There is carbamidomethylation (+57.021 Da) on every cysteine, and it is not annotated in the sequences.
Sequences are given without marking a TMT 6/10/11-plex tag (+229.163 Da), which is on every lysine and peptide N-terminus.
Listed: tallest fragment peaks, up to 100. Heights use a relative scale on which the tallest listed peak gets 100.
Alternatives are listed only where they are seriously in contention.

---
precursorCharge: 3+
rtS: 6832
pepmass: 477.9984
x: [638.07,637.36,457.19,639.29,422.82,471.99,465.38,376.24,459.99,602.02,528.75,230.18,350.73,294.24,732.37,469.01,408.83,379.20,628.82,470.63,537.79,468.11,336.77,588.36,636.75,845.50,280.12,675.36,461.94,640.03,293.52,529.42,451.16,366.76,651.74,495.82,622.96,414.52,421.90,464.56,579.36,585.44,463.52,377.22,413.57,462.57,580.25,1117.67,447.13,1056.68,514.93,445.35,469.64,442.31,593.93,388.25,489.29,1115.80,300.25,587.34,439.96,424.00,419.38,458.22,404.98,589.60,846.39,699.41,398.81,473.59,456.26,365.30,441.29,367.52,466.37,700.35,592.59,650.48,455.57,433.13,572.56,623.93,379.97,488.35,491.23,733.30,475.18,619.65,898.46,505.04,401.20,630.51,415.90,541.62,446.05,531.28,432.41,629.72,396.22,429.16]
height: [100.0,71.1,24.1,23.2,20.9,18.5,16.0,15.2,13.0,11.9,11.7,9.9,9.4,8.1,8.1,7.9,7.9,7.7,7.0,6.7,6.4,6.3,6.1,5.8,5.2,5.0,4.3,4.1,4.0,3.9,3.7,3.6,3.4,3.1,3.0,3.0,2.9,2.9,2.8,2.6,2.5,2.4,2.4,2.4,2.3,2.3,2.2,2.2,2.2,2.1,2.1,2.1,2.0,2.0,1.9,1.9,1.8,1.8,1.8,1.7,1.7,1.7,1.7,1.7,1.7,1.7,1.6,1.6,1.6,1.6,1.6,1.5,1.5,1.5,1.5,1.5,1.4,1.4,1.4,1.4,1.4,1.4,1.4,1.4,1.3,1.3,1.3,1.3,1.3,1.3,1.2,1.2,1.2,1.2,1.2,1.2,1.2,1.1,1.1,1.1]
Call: KLGSLVK
Confidence: 99%
Close rivals: none close
Chemical formula: C58[13C]12H125N12[15N]3O15
Calculated monoisotopic mass: 1430.9793 Da
Mass error: -4.1 ppm
Matched intensity: 25%
Cleavages seen: 5 of 6
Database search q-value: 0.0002
From protein: BRO1 domain-containing protein BROX (Brox, Q4V8K5)
Protein's organism: Rattus norvegicus
Observed mass: 1430.973 Da
Assigned peaks:
376.24	y(1) +K
588.36	y(3) +LV
675.36	y(4) +S
732.37	y(5) +G
366.76	y(5) 2+
845.50	y(6) +L
294.24	b(1) 2+ +K
350.73	b(2) 2+ +L
422.82	b(4) 2+ +GS
1056.68	b(6) +LV
528.75	b(6) 2+
457.19	y(2)-H2O
471.99	precursor-H2O 3+
377.22	y(1) isotope
458.22	y(2)-H2O isotope
733.30	y(5) isotope
846.39	y(6) isotope

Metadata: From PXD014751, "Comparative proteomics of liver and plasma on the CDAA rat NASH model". Source species: Rattus norvegicus. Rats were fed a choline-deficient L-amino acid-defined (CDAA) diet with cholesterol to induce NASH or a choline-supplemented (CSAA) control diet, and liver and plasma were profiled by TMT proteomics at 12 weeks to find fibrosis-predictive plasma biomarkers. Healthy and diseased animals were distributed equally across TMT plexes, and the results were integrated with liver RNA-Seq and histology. Experimental condition: strain: Han Wistar (RjHan:WI); time: 12 weeks on diet; diet: CDAA and CSAA animals mixed in one TMT plex. The proteins had been digested by trypsin. Fragment spectra were generated by CID and measured on Orbitrap Fusion Lumos. The fragment scans are low resolution (about ±0.5 m/z).